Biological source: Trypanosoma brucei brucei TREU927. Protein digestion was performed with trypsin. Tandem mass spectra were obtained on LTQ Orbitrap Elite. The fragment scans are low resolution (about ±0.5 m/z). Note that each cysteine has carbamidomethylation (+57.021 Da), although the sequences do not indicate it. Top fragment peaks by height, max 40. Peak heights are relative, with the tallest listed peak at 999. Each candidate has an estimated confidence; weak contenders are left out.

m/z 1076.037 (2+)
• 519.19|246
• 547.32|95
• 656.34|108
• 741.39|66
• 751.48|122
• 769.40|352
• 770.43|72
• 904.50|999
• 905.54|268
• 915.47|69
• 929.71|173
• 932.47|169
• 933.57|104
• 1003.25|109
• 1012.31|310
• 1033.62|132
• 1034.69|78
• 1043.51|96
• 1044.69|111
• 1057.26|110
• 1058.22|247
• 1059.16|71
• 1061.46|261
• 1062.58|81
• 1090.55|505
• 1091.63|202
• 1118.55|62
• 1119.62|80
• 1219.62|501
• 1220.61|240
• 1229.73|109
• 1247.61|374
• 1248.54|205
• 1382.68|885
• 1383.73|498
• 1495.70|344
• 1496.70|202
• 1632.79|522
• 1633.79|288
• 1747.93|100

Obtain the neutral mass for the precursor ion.
The expression (m/z − 1.00728) × 2 evaluates to 2150.059 Da.

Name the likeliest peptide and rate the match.
KFQDHLYEGEPLFMQLR
Chance of being right: 99%

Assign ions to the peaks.
519.19 → b4
547.32 → y4
656.34 → b5
741.39 → a6
751.48 → b6-H2O
769.40 → b6
770.43 → b6+i
904.50 → y7
905.54 → y7+i
915.47 → b7-NH3
932.47 → b7
933.57 → b7+i
1012.31 → y16^2
1033.62 → y8
1034.69 → y8+i
1043.51 → b8-H2O
1061.46 → b8
1062.58 → b8+i
1090.55 → y9
1091.63 → y9+i
1118.55 → b9
1219.62 → y10
1220.61 → y10+i
1247.61 → b10
1248.54 → b10+i
1382.68 → y11
1383.73 → y11+i
1495.70 → y12
1496.70 → y12+i
1632.79 → y13
1633.79 → y13+i
1747.93 → y14

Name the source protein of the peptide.
Phosphotyrosine protein phosphatase I domain-containing protein (Tb09.160.2100, Q38FI3), residues 174 to 190.

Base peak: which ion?
m/z 904.50 = y7; the last 7 residues (PLFMQLR), charge 1+.

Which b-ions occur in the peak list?
b4, b5, b6, b7, b8, b9 and b10.

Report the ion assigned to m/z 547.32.
m/z 547.32 = y4; the last 4 residues (MQLR), charge 1+.